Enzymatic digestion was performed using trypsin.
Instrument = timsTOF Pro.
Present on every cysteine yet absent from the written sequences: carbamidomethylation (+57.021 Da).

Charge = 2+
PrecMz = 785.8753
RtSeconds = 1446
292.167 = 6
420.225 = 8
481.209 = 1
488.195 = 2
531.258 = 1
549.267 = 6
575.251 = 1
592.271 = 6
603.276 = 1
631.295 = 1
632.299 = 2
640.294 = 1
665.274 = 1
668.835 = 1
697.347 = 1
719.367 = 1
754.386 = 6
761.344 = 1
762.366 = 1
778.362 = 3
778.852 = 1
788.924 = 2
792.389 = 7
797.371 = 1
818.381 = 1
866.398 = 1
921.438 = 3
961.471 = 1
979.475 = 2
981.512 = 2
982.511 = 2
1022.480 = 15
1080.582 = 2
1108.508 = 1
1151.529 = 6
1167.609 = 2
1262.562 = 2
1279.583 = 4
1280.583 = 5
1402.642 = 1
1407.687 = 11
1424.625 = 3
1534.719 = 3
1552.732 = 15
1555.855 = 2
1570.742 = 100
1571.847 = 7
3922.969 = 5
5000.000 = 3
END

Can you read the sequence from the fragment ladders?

Precursor m/z 785.8753, charge 2+, neutral mass 1569.736 Da.

y series, reading in from the C-terminus, initial value water plus a proton (19.018):
y(n) 592.271: +573.253 = a gap (residues unknown)
y(n) 792.389: +200.118 = a gap that fits L/I + S, or T + V (order open)
y(n) 921.438: +129.049 = E
y(n) 1022.480: +101.042 = T
y(n) 1151.529: +129.049 = E
y(n) 1279.583: +128.054 = Q
y(n) 1407.687: +128.104 = K
End of the y ladder to MH+: 163.06 = Y

Reading the b ions from the N-terminus, with a proton (1.007) as the start:
b2 292.167: +291.160 = a gap that fits K + Y (order open)
b3 420.225: +128.058 = Q
b4 549.267: +129.042 = E
b(n) 866.398: +317.131 = a gap that fits M + W (order open)
b(n) 979.475: +113.077 = L/I
b(n) 1108.508: +129.033 = E
b(n) 1424.625: +316.117 = a gap that fits C(+57.02) + R (order open)
MH+ less water exceeds the last b ion by 128.11, corresponding to K

From b 866.398, y 792.389 and the neutral mass: 87.04 = S

That gives YKQETESLE{316.117}K; these steps do not settle the rest. Each L may be isoleucine.

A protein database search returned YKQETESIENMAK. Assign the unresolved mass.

NMA accounts for the 316.117 gap (calc. 316.121).
Peptide mass: 1569.734 Da (calculated).

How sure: 99%
Assignments:
parent 1570.742
y9 1022.480
y12 1407.687
b3 420.225
y7 792.389
y5 592.271
b4 549.267
y10 1151.529
b2 292.167
y11 M+1 1280.583
y11 1279.583
y8 921.438
b12 1424.625
b5-H2O 632.299
y11-NH3 1262.562
b8 979.475
y11-H2O 2+ 631.295
b4-H2O 531.258
b6-H2O 761.344
b8-H2O 961.471
b10-NH3 2+ 603.276
y11 2+ 640.294
b9 1108.508
b7 866.398
y5-NH3 575.251